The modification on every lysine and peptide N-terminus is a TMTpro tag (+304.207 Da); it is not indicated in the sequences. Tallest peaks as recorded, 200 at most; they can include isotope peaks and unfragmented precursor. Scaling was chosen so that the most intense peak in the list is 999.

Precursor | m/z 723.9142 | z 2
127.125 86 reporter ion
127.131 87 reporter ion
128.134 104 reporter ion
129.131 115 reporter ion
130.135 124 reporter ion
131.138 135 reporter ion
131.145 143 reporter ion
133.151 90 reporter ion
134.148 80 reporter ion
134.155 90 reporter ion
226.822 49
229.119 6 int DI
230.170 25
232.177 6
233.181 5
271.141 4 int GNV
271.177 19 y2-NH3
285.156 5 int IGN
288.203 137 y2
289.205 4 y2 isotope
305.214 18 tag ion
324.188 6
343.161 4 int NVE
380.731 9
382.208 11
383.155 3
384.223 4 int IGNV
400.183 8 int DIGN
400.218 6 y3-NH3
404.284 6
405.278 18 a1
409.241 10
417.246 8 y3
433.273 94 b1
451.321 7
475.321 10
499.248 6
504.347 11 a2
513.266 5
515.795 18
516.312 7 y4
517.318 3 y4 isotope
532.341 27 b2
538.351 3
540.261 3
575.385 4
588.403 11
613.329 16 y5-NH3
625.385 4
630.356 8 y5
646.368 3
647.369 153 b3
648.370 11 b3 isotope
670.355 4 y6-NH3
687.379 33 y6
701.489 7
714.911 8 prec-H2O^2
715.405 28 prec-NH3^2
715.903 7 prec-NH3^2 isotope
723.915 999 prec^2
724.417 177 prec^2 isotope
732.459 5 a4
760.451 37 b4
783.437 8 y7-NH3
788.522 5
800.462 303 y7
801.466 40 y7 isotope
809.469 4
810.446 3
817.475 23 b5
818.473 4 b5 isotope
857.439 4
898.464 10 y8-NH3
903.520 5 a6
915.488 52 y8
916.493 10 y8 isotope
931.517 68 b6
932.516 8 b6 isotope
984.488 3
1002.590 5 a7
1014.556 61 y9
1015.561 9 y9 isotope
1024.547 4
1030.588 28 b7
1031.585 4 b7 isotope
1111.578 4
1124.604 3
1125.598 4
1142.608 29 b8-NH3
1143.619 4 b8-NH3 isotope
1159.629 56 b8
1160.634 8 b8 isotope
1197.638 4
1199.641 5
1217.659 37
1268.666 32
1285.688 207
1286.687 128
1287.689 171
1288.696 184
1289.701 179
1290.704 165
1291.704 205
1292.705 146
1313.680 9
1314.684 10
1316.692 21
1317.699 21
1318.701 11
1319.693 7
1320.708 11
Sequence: QVDIGNVELR
Confidence: almost certain, 99%
Could also be: none found
Modifications: only the fixed ones
Calculated mass: 1445.8163 Da
Mass error: -1.7 ppm
Share of listed intensity explained: 67%
Backbone bonds with an ion: 8 of 9
Protein: succinate dehydrogenase (sdhA, Q6MRQ0)
Location: 179-188
Species: Bdellovibrio bacteriovorus
Measured neutral mass: 1445.814 Da
Residues whose order the peaks leave open: L9-R10

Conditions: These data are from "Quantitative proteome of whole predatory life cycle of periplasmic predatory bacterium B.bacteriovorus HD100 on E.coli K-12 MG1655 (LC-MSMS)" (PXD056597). Source species: Bdellovibrio bacteriovorus HD100. Sample details: strain: HD100 and K-12 MG1655; material: cell pellet; genotype: wild type; medium: Ca/HEPES buffer. The proteins underwent trypsin digestion. Data were collected on Orbitrap Fusion Lumos.